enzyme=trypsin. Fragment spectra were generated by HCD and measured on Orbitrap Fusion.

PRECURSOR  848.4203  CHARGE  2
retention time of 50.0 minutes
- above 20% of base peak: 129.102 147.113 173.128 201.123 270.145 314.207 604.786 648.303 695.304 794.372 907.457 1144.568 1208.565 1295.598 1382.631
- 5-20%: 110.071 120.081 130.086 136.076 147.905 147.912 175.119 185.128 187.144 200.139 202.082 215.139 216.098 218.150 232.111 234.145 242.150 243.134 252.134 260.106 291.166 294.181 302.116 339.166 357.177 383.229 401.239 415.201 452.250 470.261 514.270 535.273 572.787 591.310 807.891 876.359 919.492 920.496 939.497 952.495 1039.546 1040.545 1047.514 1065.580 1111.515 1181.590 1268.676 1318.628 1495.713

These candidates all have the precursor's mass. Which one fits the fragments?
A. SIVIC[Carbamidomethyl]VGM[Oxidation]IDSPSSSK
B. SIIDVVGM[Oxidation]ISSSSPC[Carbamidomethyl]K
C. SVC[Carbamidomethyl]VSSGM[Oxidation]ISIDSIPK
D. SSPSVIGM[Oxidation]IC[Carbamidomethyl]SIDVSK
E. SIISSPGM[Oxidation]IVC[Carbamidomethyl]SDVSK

E

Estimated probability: 99%
Peak identities:
  129.102 y1-H2O
  130.086 y1-NH3
  147.113 y1
  173.128 a2
  201.123 b2
  232.111 VC[Carbamidomethyl]-CO internal
  234.145 y2
  260.106 VC[Carbamidomethyl] internal
  302.116 PGM[Oxidation] internal
  314.207 b3
  383.229 b4-H2O
  401.239 b4
  415.201 PGM[Oxidation]I internal
  470.261 b5-H2O
  514.270 PGM[Oxidation]IV internal
  535.273 y5
  572.787 y11-CH4SO^2+
  604.786 y11^2+
  648.303 y12^2+
  695.304 y6
  794.372 y7
  907.457 y8
  1047.514 y10-CH4SO
  1111.515 y10
  1144.568 y11-CH4SO
  1208.565 y11
  1295.598 y12
  1318.628 y13-CH4SO
  1382.631 y13
  1495.713 y14